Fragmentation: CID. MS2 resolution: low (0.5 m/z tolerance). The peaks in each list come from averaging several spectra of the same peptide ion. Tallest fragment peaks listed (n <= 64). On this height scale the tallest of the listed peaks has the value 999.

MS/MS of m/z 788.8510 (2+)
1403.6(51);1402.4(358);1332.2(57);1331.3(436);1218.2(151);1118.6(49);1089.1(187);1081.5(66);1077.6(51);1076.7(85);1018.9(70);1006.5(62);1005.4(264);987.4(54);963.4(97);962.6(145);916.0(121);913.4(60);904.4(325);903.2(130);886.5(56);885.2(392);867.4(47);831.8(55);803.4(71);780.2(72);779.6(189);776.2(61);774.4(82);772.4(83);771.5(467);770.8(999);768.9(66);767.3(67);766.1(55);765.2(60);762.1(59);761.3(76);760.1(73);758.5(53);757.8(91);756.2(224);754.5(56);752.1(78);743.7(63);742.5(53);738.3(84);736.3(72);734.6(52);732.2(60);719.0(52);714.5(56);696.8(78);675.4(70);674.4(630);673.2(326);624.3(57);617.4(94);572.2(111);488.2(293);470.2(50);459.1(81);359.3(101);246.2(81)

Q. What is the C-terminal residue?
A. Arginine, R.

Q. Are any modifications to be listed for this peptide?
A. Yes, modified as follows: cyclised carbamidomethylation on C1.

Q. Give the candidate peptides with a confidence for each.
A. C[+39.9949]WELTTEGEEIAR (firm, 99%)

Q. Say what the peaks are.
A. y2 (246.2) | y3 (359.3) | b3 (459.1) | y4-18 (470.2) | y4 (488.2) | b4 (572.2) | y5 (617.4) | y11(2+) (624.3) | b5 (673.2) | y6 (674.4) | y6 M+1 (675.4) | b6-18 (756.2) | b6 (774.4) | precursor-18(2+) (779.6) | y7 (803.4) | b7-18 (885.2) | b7 (903.2) | y8 (904.4) | y9-18 (987.4) | y9 (1005.4) | y9 M+1 (1006.5) | b9 (1089.1) | y10 (1118.6) | b10 (1218.2) | b11 (1331.3) | b11 M+1 (1332.2) | b12 (1402.4) | b12 M+1 (1403.6)

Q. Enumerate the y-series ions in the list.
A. y2, y3, y4, y5, y6, y7, y8, y9, y10 and y11.

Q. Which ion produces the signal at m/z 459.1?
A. Peak m/z 459.1 -> b3: the first 3 residues (CWE), charge 1+.

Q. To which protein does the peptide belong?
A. Phenylalanine--tRNA ligase alpha subunit (Farsa, Q505J8), residues 60 to 72.